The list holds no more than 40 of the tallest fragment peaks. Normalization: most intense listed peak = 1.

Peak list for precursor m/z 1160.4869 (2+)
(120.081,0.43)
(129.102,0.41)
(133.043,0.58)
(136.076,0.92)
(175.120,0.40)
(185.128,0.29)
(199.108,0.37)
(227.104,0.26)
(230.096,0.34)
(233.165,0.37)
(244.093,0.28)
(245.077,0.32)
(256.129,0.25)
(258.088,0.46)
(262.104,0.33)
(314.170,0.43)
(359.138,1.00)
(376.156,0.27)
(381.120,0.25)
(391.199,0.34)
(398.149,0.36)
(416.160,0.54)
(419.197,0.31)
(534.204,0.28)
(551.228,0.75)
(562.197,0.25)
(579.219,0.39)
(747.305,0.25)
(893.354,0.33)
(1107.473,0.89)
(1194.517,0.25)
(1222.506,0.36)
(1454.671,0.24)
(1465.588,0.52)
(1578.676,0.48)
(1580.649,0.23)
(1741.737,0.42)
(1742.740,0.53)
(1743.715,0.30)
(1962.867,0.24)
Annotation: 262.104: y2 | 1107.473: y9 | 1222.506: y10 | 1465.588: y12 | 1578.676: y13 | 1741.737: y14 | 258.088: b2 | 359.138: b3 | 416.160: b4 | 579.219: b5 | 244.093: y2-18 | 245.077: y2-17 | 398.149: b4-18 | 133.043: a1 | 230.096: a2 | 551.228: a5 | 199.108: PT internal | 256.129: PTG internal | 391.199: YLN internal | 136.076: imm Y | 1742.740: y14 isotope
Match: C[Carbamidomethyl]PTGYYLNEDTRVC[Carbamidomethyl]DDVNE
Chance of being right: 0.99
PTMs: carbamidomethylation on C1 and carbamidomethylation on C14
Mass error: +7.4 ppm
Protein match: Fibrillin-1 (FBN1, P35555)

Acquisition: Species sampled: Homo sapiens. Sample details: material: breast tumour tissue (FFPE) spiked with super-SILAC mix. MS2 fragmentation method: HCD.